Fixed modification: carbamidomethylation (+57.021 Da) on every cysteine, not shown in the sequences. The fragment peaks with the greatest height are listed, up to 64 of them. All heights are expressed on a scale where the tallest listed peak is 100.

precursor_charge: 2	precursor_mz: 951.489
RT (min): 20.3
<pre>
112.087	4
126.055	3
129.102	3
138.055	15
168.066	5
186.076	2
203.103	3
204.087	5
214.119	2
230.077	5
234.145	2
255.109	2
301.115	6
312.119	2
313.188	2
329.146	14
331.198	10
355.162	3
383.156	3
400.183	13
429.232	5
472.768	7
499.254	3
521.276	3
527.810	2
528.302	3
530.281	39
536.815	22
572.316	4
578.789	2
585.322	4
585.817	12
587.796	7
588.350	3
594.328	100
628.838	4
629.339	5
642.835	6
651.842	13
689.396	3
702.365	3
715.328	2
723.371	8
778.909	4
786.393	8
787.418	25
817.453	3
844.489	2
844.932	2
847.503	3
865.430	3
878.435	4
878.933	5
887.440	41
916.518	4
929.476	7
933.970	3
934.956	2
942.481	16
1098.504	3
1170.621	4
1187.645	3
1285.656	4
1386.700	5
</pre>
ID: VNDAVTN[+0.9840]DRVQTTRPSK
Match confidence: confident
Mods: deamidation on N7 | Molecular formula: C77H132N26O30 | Monoisotopic mass: 1900.9603 Da | Intensity explained: 65% | Stretches of unproven order: V1-N2, T13-R14
Identified fragments: imm(R-NH3) (112.087) | y1-H2O (129.102) | internal-TT (203.103) | b2 (214.119) | internal-ND (230.077) | y2 (234.145) | internal-NDA (301.115) | b3-NH3 (312.119) | y3-H2O (313.188) | b3 (329.146) | y3 (331.198) | b4-NH3 (383.156) | b4 (400.183) | b5 (499.254) | y9-H2O^2 (527.810) | y9-NH3^2 (528.302) | y9^2 (536.815) | y10-H2O^2 (585.322) | y10-NH3^2 (585.817) | y5 (588.350) | y10^2 (594.328) | y11-H2O^2 (642.835) | y11^2 (651.842) | y6 (689.396) | y12^2 (702.365) | b7 (715.328) | y14-NH3^2 (778.909) | b14^2 (786.393) | y14^2 (787.418) | y7 (817.453) | y15^2 (844.932) | b16^2 (878.435) | b16^2 M+1 (878.933) | y8 (916.518) | precursor-H2O^2 (942.481) | y10-NH3 (1170.621) | y10 (1187.645) | y11-NH3 (1285.656) | y12-NH3 (1386.700)

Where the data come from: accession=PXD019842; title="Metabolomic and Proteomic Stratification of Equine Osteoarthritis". Taxon: Equus caballus. Recorded for this sample: material: synovial fluid; extract: native (no depletion). Cleavage enzyme: trypsin. Instrument | Q Exactive.